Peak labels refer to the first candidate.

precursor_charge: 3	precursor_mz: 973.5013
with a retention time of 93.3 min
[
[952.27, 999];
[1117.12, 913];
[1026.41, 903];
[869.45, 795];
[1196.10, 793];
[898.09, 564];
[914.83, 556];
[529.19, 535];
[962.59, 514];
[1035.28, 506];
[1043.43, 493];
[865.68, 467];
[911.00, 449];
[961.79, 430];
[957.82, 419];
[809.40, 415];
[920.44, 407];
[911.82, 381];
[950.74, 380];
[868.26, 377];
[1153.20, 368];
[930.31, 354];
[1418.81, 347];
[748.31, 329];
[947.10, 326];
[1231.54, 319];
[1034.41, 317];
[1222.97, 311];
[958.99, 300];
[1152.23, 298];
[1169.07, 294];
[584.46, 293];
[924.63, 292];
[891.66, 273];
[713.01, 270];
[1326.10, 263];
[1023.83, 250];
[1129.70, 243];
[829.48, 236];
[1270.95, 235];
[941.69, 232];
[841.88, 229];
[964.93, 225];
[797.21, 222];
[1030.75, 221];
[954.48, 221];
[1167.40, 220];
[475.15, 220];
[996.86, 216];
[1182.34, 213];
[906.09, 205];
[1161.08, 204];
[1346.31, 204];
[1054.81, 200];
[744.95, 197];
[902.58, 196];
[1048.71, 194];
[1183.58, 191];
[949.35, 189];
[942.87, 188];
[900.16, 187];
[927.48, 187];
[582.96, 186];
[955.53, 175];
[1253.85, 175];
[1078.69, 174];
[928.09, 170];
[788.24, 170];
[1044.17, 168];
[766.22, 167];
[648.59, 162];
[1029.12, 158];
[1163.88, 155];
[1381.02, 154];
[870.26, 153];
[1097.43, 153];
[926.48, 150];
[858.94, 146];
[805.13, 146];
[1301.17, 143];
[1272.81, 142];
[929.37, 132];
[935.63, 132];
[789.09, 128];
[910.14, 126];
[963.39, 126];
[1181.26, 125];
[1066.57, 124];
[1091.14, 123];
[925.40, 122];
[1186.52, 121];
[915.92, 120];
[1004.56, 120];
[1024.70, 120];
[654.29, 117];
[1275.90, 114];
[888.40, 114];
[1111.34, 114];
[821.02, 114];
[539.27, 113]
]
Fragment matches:
* 902.58 = b6
* 584.46 = b9++
* 869.45 = b14++
* 920.44 = b15++
* 1026.41 = b17++
* 1054.81 = b18++
* 1111.34 = b19++
* 748.31 = b12++ or y13++
* 868.26 = y7 or y23+++
Candidate peptides:
* (tmt)-SITEEIGHAQEANQTLVGIDWQHL, favoured, 80%
* other, outside chance, 20%
Measured neutral mass: 2917.482 Da

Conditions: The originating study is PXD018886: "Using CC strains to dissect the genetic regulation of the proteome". The sample analysed here came from Mus musculus. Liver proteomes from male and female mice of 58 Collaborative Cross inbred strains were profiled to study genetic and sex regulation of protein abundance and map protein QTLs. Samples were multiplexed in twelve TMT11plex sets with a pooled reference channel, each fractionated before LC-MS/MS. Liver lysed in urea/EPPS, reduced, alkylated, Lys-C/trypsin digested, TMT11plex labelled with pooled reference channel, basic pH reversed-phase fractionation (12 of 24 fractions), nanoLC on Accucore C18, Orbitrap Fusion Lumos SPS-MS3. The sample: material: liver; strain: Collaborative Cross inbred strains (mixed); mixed: 10 Collaborative Cross mice of both sexes plus pooled reference channel. For digestion, trypsin was used. Peptides were fragmented with CID and the spectra were recorded on Orbitrap Fusion Lumos. MS2 resolution: low (0.5 m/z tolerance).